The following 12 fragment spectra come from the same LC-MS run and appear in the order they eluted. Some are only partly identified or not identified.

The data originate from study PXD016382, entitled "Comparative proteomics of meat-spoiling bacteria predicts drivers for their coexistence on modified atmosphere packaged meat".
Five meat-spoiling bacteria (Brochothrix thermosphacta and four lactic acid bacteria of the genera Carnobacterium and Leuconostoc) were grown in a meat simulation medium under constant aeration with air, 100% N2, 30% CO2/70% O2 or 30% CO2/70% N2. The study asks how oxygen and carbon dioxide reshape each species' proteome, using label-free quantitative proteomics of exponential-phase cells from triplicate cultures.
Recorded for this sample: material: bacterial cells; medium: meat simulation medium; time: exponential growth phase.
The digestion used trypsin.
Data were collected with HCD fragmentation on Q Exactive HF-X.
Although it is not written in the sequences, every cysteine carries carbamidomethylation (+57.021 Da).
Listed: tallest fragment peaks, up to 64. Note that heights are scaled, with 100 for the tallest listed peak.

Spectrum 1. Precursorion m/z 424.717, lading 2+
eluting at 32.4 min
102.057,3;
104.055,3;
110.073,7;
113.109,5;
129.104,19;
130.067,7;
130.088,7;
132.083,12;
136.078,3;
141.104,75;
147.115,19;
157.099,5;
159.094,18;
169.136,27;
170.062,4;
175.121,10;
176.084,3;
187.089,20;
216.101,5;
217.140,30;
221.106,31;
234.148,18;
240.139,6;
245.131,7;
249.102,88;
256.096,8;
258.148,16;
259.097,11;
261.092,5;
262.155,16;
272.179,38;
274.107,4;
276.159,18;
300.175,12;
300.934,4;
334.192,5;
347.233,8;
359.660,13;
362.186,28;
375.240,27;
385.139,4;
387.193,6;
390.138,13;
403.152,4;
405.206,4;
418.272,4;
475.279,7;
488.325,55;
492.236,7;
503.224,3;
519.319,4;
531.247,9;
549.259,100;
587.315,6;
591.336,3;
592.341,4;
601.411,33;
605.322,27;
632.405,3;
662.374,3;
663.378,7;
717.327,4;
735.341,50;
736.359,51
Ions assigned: y_1 147.115, y_2 276.159, y_3 405.206, y_4 492.236, y_5 549.259, y_6 735.341, b_2 300.175, y_1-H2O 129.104, y_1-NH3 130.088, y_2-H2O 258.148, y_3-H2O 387.193, y_5-H2O 531.247, y_6-H2O 717.327, y_6-NH3^2 359.660, a_2 272.179, GSE-H2O internal 256.096, GSE internal 274.107, GSEE internal 403.152, E immonium 102.057, W immonium 159.094
Best hit: LWGSEEK
Certainty: 99%
Elemental formula: C38H57N9O13
Share of listed intensity explained: 34%
Neutral mass: 847.419 Da
Another precursor seems to contribute: IMEEISK, charge 2, m/z 425.23; its peaks: y_2 234.148, y_3 347.233, b_4 503.224, y_5 605.322, y_6 736.359

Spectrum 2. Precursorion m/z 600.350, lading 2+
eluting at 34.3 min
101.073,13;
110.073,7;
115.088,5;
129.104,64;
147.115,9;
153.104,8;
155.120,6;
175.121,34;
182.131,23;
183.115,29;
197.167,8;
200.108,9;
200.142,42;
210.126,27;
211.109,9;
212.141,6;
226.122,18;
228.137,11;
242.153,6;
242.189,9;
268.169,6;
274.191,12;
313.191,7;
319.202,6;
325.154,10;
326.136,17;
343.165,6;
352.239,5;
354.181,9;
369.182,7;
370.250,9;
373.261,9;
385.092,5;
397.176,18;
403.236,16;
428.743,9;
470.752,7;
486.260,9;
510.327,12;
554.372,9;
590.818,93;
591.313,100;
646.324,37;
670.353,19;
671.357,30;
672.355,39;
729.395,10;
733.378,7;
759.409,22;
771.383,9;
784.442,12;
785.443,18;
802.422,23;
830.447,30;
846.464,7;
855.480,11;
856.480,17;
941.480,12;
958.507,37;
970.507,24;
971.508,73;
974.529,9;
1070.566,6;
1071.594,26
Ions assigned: y_1 175.121, y_3 403.236, y_6 646.324, y_7 759.409, y_8 830.447, y_9 958.507, y_10 1071.594, b_2 242.189, b_3 370.250, b_5 554.372, y_9-NH3 941.480, y_9-H2O^2 470.752, b_3-H2O 352.239, ALG internal 242.153, LQA internal 313.191, GADV internal 343.165, Q immonium 101.073
Best hit: KLQALGADVER
Certainty: 99%
Elemental formula: C51H90N16O17
Share of listed intensity explained: 24%
Neutral mass: 1198.685 Da

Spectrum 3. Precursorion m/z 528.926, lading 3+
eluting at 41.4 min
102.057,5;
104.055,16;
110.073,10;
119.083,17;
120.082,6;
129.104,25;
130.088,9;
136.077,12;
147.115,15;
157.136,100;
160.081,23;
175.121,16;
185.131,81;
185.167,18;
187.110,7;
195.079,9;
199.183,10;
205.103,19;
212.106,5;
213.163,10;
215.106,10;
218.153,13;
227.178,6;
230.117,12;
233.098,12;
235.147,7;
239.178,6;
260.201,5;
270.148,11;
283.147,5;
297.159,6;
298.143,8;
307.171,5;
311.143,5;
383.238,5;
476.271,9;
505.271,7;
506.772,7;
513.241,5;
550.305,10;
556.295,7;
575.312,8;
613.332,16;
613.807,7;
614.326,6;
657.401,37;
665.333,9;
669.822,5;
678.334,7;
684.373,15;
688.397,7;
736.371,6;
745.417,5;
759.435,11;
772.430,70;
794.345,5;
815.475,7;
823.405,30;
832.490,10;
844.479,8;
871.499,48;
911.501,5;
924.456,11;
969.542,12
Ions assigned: y_1 175.121, y_4 476.271, y_5 613.332, y_5^2 307.171, y_6 684.373, y_8 911.501, y_10^2 556.295, y_11^2 613.807, y_12^2 678.334, b_2 230.117, y_12-NH3^2 669.822, b_2-H2O 212.106, E immonium 102.057, M immonium 104.055, H immonium 110.073
Best hit: TQEDAENLAHAMVR
Certainty: 90%
Elemental formula: C64H105N21O24S
Share of listed intensity explained: 15%
Neutral mass: 1583.756 Da

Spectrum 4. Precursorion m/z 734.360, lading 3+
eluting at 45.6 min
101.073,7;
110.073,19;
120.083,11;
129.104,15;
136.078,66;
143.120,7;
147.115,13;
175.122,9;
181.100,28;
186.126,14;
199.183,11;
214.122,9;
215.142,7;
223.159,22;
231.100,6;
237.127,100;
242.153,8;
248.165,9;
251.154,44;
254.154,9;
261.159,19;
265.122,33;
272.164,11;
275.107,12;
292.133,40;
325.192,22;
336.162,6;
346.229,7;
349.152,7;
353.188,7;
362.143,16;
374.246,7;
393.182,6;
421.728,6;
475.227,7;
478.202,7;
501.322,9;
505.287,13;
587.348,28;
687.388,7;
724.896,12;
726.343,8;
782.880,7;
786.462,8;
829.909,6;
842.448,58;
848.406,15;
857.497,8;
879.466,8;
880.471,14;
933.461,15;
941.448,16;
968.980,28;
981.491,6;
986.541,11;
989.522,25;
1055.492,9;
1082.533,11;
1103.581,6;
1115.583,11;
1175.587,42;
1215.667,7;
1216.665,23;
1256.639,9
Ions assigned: y_1 147.115, y_8 941.448, y_9 1055.492, y_13^2 726.343, y_14^2 782.880, y_15^2 848.406, y_17^2 933.461, y_18^2 968.980, b_2 265.122, b_3 336.162, b_4 393.182, y_1-H2O 129.104, a_2 237.127, AGI internal 242.153, H immonium 110.073, Y immonium 136.078
Best hit: TYAGIMITASHNPAEYNGYK
Certainty: 90%
Elemental formula: C98H145N25O31S
Share of listed intensity explained: 35%
Neutral mass: 2200.058 Da
Another precursor seems to contribute: YQGEFPEDINVR, charge 2, m/z 733.85; its peaks: y_1 175.122, b_2 292.133, b_4 478.202, y_4 501.322, y_7 842.448, y_8 989.522, y_10 1175.587

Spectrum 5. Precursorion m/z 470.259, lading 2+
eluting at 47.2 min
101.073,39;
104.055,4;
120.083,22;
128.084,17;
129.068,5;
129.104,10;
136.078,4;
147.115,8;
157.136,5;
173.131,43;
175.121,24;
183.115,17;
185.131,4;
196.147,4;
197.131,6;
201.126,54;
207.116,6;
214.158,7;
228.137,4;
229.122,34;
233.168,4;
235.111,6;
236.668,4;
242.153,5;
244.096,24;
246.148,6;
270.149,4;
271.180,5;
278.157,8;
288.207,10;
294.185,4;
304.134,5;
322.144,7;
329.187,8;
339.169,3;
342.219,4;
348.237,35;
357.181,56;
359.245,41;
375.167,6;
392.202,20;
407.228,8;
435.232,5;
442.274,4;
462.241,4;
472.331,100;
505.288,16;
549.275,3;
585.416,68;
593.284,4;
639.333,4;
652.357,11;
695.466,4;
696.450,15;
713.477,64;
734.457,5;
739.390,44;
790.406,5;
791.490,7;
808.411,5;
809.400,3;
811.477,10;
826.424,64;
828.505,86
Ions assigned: y_1 147.115, y_2 278.157, y_3 392.202, y_4 505.288, y_5 652.357, y_6 739.390, y_7 826.424, b_2 201.126, b_4 435.232, y_1-H2O 129.104, y_7-H2O 808.411, y_7-NH3 809.400, b_2-H2O 183.115, b_3-H2O 270.149, a_2 173.131, SSF-H2O internal 304.134, SSF internal 322.144, SFLN internal 462.241, M immonium 104.055, F immonium 120.083
Best hit: ISSFLNMK
Certainty: 99%
Elemental formula: C42H70N10O12S
Share of listed intensity explained: 32%
Neutral mass: 938.503 Da

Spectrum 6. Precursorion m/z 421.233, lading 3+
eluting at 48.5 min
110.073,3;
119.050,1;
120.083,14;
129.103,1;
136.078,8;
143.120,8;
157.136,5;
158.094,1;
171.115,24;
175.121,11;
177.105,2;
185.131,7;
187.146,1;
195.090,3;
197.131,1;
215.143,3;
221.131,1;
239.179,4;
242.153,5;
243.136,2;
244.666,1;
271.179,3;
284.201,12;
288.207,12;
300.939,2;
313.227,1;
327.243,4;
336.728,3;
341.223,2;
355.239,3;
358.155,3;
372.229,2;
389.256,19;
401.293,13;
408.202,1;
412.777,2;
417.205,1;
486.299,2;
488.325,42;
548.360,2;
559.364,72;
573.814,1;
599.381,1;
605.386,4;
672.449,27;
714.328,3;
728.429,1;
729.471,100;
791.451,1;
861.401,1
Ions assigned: y_1 175.121, y_2 288.207, y_3 401.293, y_4 548.360, y_5 605.386, y_7 791.451, b_3 358.155, b_7 714.328, b_8 861.401, y_1-NH3 158.094, y_2-NH3 271.179, H immonium 110.073, F immonium 120.083, Y immonium 136.078
Best hit: YGHLGEGFLLR
Certainty: 99%
Elemental formula: C59H88N16O15
Share of listed intensity explained: 17%
Neutral mass: 1260.677 Da
Another precursor seems to contribute: IGLAVTLR, charge 2, m/z 421.78; its peaks: b_2 171.115, b_3 284.201, b_4 355.239, y_3 389.256, y_4 488.325, y_5 559.364, y_6 672.449, y_7 729.471

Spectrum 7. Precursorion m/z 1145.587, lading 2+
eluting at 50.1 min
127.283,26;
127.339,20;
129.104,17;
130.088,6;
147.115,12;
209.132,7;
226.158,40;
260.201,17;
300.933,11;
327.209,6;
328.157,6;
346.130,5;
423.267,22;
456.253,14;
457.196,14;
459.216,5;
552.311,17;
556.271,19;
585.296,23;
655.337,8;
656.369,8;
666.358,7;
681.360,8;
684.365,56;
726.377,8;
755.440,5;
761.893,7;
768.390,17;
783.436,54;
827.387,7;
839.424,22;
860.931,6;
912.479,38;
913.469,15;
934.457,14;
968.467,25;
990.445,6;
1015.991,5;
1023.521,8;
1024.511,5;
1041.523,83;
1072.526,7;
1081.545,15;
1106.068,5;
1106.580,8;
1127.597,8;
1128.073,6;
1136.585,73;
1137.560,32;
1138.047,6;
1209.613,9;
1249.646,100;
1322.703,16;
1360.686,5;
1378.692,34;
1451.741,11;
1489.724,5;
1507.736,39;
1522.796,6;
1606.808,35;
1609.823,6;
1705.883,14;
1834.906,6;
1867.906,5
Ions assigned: y_1 147.115, y_2 260.201, y_3 423.267, y_4 552.311, y_5 681.360, y_6 768.390, y_7 839.424, y_8 968.467, y_9 1081.545, y_11 1249.646, y_12 1378.692, y_13 1507.736, y_14 1606.808, y_15 1705.883, y_16 1834.906, b_2 226.158, b_3 327.209, b_4 456.253, b_5 585.296, b_6 684.365, b_7 783.436, b_8 912.479, b_9 1041.523, b_11 1209.613, b_12 1322.703, b_13 1451.741, b_13^2 726.377, b_14 1522.796, b_14^2 761.893, b_15 1609.823, b_17 1867.906, b_17^2 934.457, b_18^2 1015.991, b_19^2 1072.526, y_1-H2O 129.104, y_1-NH3 130.088, y_12-H2O 1360.686, y_13-H2O 1489.724, b_2-NH3 209.132, b_6-H2O 666.358, b_9-H2O 1023.521, b_16-H2O^2 860.931, a_6 656.369, a_7 755.440, precursor-H2O^2 1136.585, PTE internal 328.157, SEE internal 346.130, PTEE internal 457.196, TEEV internal 459.216, PTEEV internal 556.271, PTEEVV internal 655.337
Best hit: KPTEEVVEEPAIEASEEYLK
Certainty: 98%
Elemental formula: C101H160N22O38
Share of listed intensity explained: 86%
Neutral mass: 2289.159 Da

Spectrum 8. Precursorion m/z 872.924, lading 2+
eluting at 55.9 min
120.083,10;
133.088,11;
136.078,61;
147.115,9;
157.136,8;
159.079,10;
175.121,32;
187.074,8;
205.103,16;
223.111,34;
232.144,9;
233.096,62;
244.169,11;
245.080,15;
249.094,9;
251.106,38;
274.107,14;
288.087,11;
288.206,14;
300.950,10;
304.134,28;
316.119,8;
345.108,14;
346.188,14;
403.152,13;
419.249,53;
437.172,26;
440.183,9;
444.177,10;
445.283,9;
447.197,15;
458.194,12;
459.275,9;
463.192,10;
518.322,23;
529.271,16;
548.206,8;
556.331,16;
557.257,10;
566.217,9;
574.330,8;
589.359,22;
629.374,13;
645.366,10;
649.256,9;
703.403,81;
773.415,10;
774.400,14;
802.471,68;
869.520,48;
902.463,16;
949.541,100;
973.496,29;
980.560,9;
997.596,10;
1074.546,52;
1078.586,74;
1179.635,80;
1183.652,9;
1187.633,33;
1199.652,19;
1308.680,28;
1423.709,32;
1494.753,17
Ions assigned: y_1 175.121, y_2 288.206, y_3 419.249, y_4 518.322, y_5 589.359, y_6 703.403, y_7 802.471, y_8 949.541, y_9 1078.586, y_10 1179.635, y_11 1308.680, y_12 1423.709, y_13 1494.753, b_2 251.106, b_4 437.172, b_5 566.217, b_2-H2O 233.096, b_3-H2O 304.134, b_5-H2O 548.206, b_6-H2O 649.256, a_2 223.111, SA internal 159.079, AD internal 187.074, DE internal 245.080, SAD internal 274.107, ADE internal 316.119, SADE internal 403.152, F immonium 120.083, Y immonium 136.078
Best hit: YSADETEFVNAVMIR
Certainty: 99%
Elemental formula: C76H117N19O26S
Share of listed intensity explained: 65%
Neutral mass: 1743.833 Da
Another precursor seems to contribute: TM[Oxidation]VDVWQPVVEAVQK, charge 2, m/z 872.96; its peaks: y_1 147.115, b_2 249.094, y_4 445.283, b_4 463.192, y_5 574.330, y_8 869.520

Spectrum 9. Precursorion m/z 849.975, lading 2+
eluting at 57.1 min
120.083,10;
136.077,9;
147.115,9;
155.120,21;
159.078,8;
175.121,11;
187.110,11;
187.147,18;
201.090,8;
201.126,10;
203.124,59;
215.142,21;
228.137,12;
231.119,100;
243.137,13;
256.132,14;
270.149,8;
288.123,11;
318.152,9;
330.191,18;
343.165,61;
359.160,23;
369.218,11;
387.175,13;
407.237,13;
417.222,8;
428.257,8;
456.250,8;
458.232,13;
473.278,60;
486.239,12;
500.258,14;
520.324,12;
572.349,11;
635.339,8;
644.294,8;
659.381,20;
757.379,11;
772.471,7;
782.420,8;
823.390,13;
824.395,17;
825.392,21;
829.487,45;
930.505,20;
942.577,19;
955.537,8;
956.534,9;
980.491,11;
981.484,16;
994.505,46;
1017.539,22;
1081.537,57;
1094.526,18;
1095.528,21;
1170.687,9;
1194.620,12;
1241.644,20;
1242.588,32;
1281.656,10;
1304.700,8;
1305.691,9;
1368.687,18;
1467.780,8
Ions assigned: y_1 147.115, y_5 473.278, y_6 572.349, y_7 659.381, y_8 772.471, y_9 829.487, y_10 942.577, y_12 1170.687, b_2 159.078, b_3 288.123, b_4 359.160, b_5 458.232, b_7 644.294, b_8 757.379, y_5-NH3 456.250
Best hit: SAEAVADLIGISVPAGTK
Certainty: 90%
Elemental formula: C74H127N19O26
Share of listed intensity explained: 22%
Neutral mass: 1697.935 Da
Another precursor seems to contribute: VMVSSISPDFDLM[Oxidation]IK, charge 2, m/z 849.44; its peaks: b_2 231.119, b_3 330.191, y_3 407.237, b_4 417.222, y_4 520.324, y_6 782.420, y_8 994.505, y_9 1081.537, y_10 1194.620, y_11 1281.656, y_12 1368.687

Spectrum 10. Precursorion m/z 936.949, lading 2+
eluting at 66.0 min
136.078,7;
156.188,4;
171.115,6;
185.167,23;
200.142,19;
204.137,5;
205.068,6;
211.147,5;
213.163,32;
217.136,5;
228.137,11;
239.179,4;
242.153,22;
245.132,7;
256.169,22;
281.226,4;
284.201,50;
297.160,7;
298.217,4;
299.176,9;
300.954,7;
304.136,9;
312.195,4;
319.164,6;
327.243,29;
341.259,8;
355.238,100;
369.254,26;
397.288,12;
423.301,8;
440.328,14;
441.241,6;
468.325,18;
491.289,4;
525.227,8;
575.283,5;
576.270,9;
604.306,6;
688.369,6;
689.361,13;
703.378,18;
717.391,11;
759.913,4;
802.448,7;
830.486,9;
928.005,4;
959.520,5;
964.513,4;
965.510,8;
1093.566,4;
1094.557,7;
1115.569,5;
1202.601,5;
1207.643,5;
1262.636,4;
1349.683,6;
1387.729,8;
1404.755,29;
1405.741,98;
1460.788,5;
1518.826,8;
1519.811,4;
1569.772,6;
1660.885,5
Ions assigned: y_5 491.289, y_10 1115.569, y_11 1262.636, y_12 1349.683, y_14 1569.772, b_2 205.068, b_3 304.136, b_4-CH4SO 297.160, Y immonium 136.078
Best hit: M[Oxidation]GVGYSFAQFFMGSLSK
Certainty: 90%
Elemental formula: C86H125N19O24S2
Share of listed intensity explained: 7%
Neutral mass: 1871.883 Da

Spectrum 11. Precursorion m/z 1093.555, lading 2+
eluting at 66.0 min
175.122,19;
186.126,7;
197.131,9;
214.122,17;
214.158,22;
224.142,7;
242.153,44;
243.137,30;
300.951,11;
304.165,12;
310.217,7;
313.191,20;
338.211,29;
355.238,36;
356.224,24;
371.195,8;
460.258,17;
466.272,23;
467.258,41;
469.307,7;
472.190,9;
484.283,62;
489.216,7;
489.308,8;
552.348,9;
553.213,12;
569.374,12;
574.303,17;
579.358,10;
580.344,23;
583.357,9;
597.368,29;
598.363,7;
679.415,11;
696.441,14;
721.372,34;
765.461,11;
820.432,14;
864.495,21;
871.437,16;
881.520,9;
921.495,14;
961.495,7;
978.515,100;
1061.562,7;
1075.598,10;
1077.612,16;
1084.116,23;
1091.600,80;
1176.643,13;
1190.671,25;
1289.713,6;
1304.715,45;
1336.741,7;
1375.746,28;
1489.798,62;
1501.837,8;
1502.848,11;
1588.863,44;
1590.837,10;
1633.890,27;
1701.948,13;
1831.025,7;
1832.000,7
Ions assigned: y_4 489.308, y_6 765.461, y_11 1336.741, y_14 1633.890, b_5 553.213, b_5-CH4SO 489.216
Best hit: GSFNM[Oxidation]PEATLDEIYIQLTK
Certainty: 60%
Neutral mass: 2185.095 Da
Another precursor seems to contribute: QLLEIVNANVIGTVFNGVER, charge 2, m/z 1093.12; its peaks: y_1 175.122, b_2 242.153, y_2 304.165, b_3 355.238, y_4 460.258, b_4 484.283, y_5 574.303, b_5 597.368, b_6 696.441, y_6 721.372, b_8 881.520, y_9 978.515, y_10 1091.600, y_11 1190.671, y_12 1304.715, y_13 1375.746, y_14 1489.798, y_15 1588.863, y_16 1701.948

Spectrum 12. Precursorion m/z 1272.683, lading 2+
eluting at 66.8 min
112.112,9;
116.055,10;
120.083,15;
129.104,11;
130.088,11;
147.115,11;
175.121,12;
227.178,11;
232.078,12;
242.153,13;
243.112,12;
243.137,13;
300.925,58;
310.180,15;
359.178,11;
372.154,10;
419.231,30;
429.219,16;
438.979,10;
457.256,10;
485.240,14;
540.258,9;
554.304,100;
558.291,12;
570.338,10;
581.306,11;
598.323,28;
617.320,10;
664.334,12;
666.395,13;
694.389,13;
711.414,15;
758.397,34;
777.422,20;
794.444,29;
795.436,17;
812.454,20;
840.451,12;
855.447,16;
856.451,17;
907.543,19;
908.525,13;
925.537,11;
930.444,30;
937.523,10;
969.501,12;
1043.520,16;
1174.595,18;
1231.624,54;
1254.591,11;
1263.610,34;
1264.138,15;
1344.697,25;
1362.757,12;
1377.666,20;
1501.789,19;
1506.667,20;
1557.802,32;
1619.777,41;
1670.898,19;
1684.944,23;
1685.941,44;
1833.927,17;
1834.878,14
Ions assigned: y_1 147.115, y_2 310.180, y_3 457.256, y_4 554.304, y_6 758.397, y_8 930.444, y_9 1043.520, y_11 1263.610, y_12 1377.666, y_13 1506.667, y_14 1619.777, y_16 1833.927, b_2 227.178, b_5 598.323, b_6 711.414, b_7 812.454, b_8 925.537, b_13 1501.789, y_1-H2O 129.104, y_1-NH3 130.088, b_5-NH3 581.306, b_6-NH3 694.389, b_7-H2O 794.444, b_7-NH3 795.436, b_8-H2O 907.543, b_8-NH3 908.525, precursor-NH3^2 1264.138, QL internal 242.153, NQ internal 243.112, LE internal 243.137, ENQ internal 372.154, LENQ internal 485.240, F immonium 120.083
Best hit: LLENQLTILENGYLGDGFPFYK
Certainty: 90%
Elemental formula: C120H178N26O35
Share of listed intensity explained: 54%
Neutral mass: 2543.351 Da